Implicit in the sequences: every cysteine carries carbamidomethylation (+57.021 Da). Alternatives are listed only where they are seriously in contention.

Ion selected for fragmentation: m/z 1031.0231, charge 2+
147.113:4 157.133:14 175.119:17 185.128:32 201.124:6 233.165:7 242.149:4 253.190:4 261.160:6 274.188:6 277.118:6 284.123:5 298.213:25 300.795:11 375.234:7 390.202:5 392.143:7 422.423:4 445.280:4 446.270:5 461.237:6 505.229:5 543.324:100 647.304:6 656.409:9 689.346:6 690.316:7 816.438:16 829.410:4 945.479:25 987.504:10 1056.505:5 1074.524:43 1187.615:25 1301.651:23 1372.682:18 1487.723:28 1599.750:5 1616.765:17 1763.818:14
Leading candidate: AIIFEDANLEECIPATVR [very strong, 99%]
Formula: C90H145N23O30S | Error: +3.3 ppm | Share of listed intensity explained: 90% | Bond coverage: 16 of 17 | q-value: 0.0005 | Neutral mass: 2060.032 Da | Peptide ends: one end was not made by the enzyme | Residues the ladder does not order: A1-I2
Assignments:
- 543.324: y5+
- 1074.524: y9+
- 185.128: b2+
- 1487.723: y13+
- 945.479: y8+
- 298.213: b3+
- 1187.615: y10+
- 1301.651: y11+
- 1372.682: y12+
- 175.119: y1+
- 1616.765: y14+
- 816.438: y7+
- 1763.818: y15+
- 157.133: a2+
- 987.504: b9+
- 656.409: y6+
- 392.143: internal-FED
- 233.165: internal-IF-CO
- 375.234: y3+
- 261.160: internal-IF
- 277.118: internal-FE
- 201.124: internal-TV
- 689.346: b6+
- 274.188: y2+
- 1056.505: y9-H2O+
- 446.270: y4+
- 390.202: internal-IFE
- 505.229: internal-IFED
- 1599.750: y14-NH3+
- 445.280: b4+

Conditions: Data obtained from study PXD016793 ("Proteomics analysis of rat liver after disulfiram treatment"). Organism: Rattus norvegicus. Sample details: strain: Sprague-Dawley; material: liver; treatment: disulfiram; dose: 100 mg/kg body weight; medium: standard diet; time: 12 weeks. Protease: trypsin. Run on Q Exactive, fragmented with HCD.